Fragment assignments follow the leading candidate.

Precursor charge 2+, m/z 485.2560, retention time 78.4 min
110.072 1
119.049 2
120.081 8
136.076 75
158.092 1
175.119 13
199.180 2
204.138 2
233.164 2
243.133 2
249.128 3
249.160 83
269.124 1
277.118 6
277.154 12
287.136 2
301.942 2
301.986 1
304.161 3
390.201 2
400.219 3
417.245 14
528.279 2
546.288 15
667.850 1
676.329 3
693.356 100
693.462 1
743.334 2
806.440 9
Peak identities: {"175.12": "y1 +R", "304.16": "y2 +E", "417.25": "y3 +L", "546.29": "y4 +E", "693.36": "y5 +F", "806.44": "y6 +I", "277.15": "b2 +YI", "158.09": "y1-17", "287.14": "y2-17", "400.22": "y3-17", "528.28": "y4-18", "676.33": "y5-17", "249.16": "a2", "243.13": "internal-EL", "277.12": "internal-FE", "390.20": "internal-IFE", "120.08": "Imm-F", "136.08": "Imm-Y"}
Peptide: YIFELER (confidence 99%)
Mods: none; Molecular formula: C46H68N10O13; Calculated mass: 968.4967 Da; Mass error: +0.7 ppm; Matched intensity: 94%; Backbone bonds with an ion: 6 of 6; Observed mass: 968.497 Da; Residues whose order the peaks leave open: none

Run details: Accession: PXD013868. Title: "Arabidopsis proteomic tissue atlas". Organism(s): Arabidopsis thaliana. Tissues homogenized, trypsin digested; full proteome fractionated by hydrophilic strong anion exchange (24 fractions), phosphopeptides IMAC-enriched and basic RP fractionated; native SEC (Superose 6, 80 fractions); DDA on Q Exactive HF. Recorded for this sample: strain: Columbia-0; genotype: wild type. Protein cleavage by trypsin. Fragmentation: HCD; instrument: Q Exactive HF.